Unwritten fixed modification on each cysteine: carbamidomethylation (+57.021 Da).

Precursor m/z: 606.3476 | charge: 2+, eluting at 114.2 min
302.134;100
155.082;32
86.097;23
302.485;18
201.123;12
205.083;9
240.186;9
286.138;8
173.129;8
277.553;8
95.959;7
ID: SLVLDGILVPGE
Match probability: 0.90
Other possibilities: none
Modified residues: none
Monoisotopic mass: 1210.6809 Da
Intensity explained: 82%
Neutral mass: 1210.681 Da
Residues whose order the peaks leave open: S1-L2, V3-V9, G11-E12
Fragment ions:
m/z 205.08: y(2) +GE
m/z 302.13: y(3) +P
m/z 201.12: b(2) +SL
m/z 173.13: a(2)
m/z 155.08: int. PG
m/z 286.14: int. LDG
m/z 86.10: imm(L/I)

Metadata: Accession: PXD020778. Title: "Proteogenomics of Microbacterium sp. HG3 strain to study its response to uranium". The sample comes from Microbacterium sp. Experimental condition: strain: HG3. Protease used: trypsin. For these measurements the instrument was Q Exactive HF.